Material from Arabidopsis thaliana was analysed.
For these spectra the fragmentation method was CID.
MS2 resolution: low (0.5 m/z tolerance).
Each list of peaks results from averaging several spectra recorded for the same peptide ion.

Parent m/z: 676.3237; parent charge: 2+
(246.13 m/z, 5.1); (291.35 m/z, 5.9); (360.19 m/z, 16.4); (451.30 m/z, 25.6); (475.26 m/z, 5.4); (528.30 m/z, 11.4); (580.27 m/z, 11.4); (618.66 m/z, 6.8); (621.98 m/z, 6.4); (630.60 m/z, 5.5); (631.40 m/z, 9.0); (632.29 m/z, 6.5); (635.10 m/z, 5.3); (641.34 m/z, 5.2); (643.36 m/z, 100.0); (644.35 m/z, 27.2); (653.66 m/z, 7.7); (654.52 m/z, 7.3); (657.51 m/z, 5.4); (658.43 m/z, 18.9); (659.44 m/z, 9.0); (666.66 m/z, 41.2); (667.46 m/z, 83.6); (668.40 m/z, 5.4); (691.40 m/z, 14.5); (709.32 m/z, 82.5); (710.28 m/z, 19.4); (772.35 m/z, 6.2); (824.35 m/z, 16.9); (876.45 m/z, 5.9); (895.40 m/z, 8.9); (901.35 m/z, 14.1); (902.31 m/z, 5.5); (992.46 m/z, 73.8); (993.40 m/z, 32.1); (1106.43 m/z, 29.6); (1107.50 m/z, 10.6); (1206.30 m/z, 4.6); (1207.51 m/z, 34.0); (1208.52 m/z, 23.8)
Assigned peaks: 291.35 = y1, 451.30 = y2, 580.27 = y3, 709.32 = y4, 824.35 = y5, 895.40 = y6, 992.46 = y7, 1106.43 = y8, 246.13 = b1, 360.19 = b2, 528.30 = b4, 643.36 = b5, 772.35 = b6, 901.35 = b7, 691.40 = y4-H2O, 667.46 = parent-H2O^2+, 644.35 = b5 isotope, 710.28 = y4 isotope, 902.31 = b7 isotope, 993.40 = y7 isotope, 1107.50 = y8 isotope
Interpretation: [+144.1021]-TNPADEEC[+57.0215]K[+144.1021]
Probability correct: 0.99
Mods: an iTRAQ 4-plex tag on the N-terminus, carbamidomethylation on C8 and an iTRAQ 4-plex tag on K9 | Theoretical neutral mass: 1350.6329 Da | Explained intensity: 74% | Taxon: Arabidopsis thaliana | Order not shown by the fragments: none